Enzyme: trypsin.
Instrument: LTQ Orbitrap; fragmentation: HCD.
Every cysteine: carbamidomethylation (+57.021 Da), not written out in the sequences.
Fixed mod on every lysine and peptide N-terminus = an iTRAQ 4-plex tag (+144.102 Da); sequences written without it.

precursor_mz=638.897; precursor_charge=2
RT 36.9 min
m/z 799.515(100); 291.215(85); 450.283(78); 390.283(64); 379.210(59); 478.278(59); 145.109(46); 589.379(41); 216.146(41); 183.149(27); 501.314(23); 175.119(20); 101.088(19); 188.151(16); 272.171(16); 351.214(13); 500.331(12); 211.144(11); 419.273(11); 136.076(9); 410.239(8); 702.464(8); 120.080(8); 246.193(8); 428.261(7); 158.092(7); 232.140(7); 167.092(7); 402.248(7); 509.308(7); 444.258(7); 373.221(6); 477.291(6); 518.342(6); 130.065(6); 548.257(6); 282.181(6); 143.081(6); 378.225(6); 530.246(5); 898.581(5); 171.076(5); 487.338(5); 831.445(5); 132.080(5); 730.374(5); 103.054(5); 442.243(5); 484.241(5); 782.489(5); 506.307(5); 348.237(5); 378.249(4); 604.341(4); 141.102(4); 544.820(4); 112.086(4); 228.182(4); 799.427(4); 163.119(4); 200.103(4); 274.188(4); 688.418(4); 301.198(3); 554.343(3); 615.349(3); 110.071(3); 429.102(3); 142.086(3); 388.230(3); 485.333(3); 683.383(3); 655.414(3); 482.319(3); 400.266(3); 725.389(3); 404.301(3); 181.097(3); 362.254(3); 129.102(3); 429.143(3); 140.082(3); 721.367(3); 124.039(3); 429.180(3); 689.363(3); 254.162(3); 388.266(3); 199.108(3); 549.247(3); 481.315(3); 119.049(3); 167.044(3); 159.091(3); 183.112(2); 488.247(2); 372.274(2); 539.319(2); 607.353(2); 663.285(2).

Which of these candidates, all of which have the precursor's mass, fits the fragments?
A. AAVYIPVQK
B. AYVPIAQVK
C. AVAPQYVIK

Answer B: AYVPIAQVK.

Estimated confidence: almost certain, 99%
What each peak is: 136.076 [immonium Y] | 145.109 [intact tag] | 183.149 [PI-CO internal] | 188.151 [a(1)] | 200.103 [AQ internal] | 211.144 [PI internal] | 216.146 [b(1)] | 274.188 [y(1)-NH3] | 282.181 [PIA internal] | 291.215 [y(1)] | 351.214 [a(2)] | 372.274 [y(2)-H2O] | 379.210 [b(2)] | 390.283 [y(2)] | 410.239 [PIAQ internal] | 450.283 [a(3)] | 478.278 [b(3)] | 500.331 [y(3)-H2O] | 501.314 [y(3)-NH3] | 509.308 [PIAQV internal] | 518.342 [y(3)] | 589.379 [y(4)] | 688.418 [b(5)] | 702.464 [y(5)] | 782.489 [y(6)-NH3] | 799.515 [y(6)] | 898.581 [y(7)]